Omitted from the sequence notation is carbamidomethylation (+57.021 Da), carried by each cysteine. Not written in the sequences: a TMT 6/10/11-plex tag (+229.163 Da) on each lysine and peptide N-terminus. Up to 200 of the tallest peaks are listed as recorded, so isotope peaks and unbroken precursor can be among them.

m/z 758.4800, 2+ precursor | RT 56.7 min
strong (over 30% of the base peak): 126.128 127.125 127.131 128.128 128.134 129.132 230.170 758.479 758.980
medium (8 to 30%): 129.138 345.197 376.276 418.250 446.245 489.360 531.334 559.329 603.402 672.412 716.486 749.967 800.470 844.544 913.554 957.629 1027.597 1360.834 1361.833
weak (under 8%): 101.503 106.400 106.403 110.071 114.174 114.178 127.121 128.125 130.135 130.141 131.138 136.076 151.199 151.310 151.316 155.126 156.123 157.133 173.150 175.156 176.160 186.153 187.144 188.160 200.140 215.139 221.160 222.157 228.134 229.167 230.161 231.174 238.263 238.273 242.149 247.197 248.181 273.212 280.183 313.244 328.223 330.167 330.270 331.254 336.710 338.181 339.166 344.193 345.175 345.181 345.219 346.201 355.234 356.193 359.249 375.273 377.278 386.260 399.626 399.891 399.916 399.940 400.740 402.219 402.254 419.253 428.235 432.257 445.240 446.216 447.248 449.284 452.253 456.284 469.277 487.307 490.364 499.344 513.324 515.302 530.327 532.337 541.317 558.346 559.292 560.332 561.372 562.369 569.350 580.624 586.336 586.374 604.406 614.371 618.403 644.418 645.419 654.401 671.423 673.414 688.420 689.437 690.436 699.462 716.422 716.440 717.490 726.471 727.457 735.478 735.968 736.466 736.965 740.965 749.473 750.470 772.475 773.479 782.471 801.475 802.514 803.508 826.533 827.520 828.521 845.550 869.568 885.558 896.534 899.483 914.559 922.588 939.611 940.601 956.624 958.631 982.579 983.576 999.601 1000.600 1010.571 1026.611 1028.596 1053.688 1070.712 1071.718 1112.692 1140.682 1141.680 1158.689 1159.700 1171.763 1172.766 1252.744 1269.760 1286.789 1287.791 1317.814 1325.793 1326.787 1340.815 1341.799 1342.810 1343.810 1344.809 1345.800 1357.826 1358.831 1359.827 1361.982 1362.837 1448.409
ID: DTILQLNLK, probability 0.99
Monoisotopic mass: 1514.9438 Da | Bond coverage: 8 of 8 | Precursor neutral mass: 1514.945 Da | Residues the ladder does not order: none
What each peak is: 126.128 reporter ion, 127.121 reporter ion, 127.125 reporter ion, 127.131 reporter ion, 128.125 reporter ion, 128.128 reporter ion, 128.134 reporter ion, 129.132 reporter ion, 129.138 reporter ion, 130.135 reporter ion, 130.141 reporter ion, 131.138 reporter ion, 187.144 int. TI-CO, 200.140 int. LN-CO, 215.139 int. TI, 228.134 int. LN, 230.170 whole tag, 231.174 whole tag M+1, 242.149 int. LQ, 328.223 int. TIL, 345.197 b1, 346.201 b1 M+1, 355.234 int. ILQ, 356.193 int. QLN, 359.249 y1-NH3, 376.276 y1, 377.278 y1 M+1, 418.250 a2, 419.253 a2 M+1, 428.235 b2-H2O, 446.245 b2, 447.248 b2 M+1, 456.284 int. TILQ, 469.277 int. LQLN, 489.360 y2, 490.364 y2 M+1, 531.334 a3, 532.337 a3 M+1, 541.317 b3-H2O, 559.329 b3, 560.332 b3 M+1, 603.402 y3, 604.406 y3 M+1, 644.418 a4, 645.419 a4 M+1, 654.401 b4-H2O, 672.412 b4, 673.414 b4 M+1, 699.462 y4-NH3, 716.486 y4, 717.490 y4 M+1, 749.473 precursor-H2O²⁺, 749.967 precursor-NH3²⁺, 750.470 precursor-NH3²⁺ M+1, 758.479 precursor²⁺, 758.980 precursor²⁺ M+1, 772.475 a5, 773.479 a5 M+1, 800.470 b5, 801.475 b5 M+1, 827.520 y5-NH3, 828.521 y5-NH3 M+1, 844.544 y5, 845.550 y5 M+1, 885.558 a6, 896.534 b6-NH3, 913.554 b6, 914.559 b6 M+1, 940.601 y6-NH3, 957.629 y6, 958.631 y6 M+1, 999.601 a7, 1000.600 a7 M+1, 1010.571 b7-NH3, 1027.597 b7, 1028.596 b7 M+1, 1053.688 y7-NH3, 1070.712 y7, 1071.718 y7 M+1, 1112.692 a8, 1140.682 b8, 1141.680 b8 M+1, 1171.763 y8, 1172.766 y8 M+1

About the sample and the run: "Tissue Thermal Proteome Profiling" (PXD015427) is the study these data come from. The sample was prepared from Rattus norvegicus. Proteins were subjected to digestion with trypsin. The fragmentation method was HCD, and the measurements were made on Q Exactive.